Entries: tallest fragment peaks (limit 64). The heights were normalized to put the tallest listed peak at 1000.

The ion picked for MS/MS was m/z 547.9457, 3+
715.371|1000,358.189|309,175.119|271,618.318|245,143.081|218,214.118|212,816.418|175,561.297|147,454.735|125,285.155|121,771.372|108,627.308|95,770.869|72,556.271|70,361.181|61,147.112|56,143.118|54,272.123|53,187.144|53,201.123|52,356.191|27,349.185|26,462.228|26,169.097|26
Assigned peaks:
147.11 y1
816.42 y8
143.08 b2
214.12 b3
285.16 b4
356.19 b5
272.12 AAE internal
Call: AAAAAAAAEQQSSNGPVK
Posterior probability: 90%
Other contenders: -
Mods: none | Elemental formula: C67H112N22O26 | Calculated mass: 1640.8118 Da | Precursor error: +2.1 ppm | Share of listed intensity explained: 24% | Cleavages seen: 6 of 17 | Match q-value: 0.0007 | Residues whose order the peaks leave open: A6-Q10, Q11-V17

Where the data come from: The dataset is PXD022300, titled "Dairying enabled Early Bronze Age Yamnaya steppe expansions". Conditions of this sample: organism: Homo sapiens; material: dental calculus (ancient). The enzyme used for digestion was trypsin. MS used: Q Exactive HF.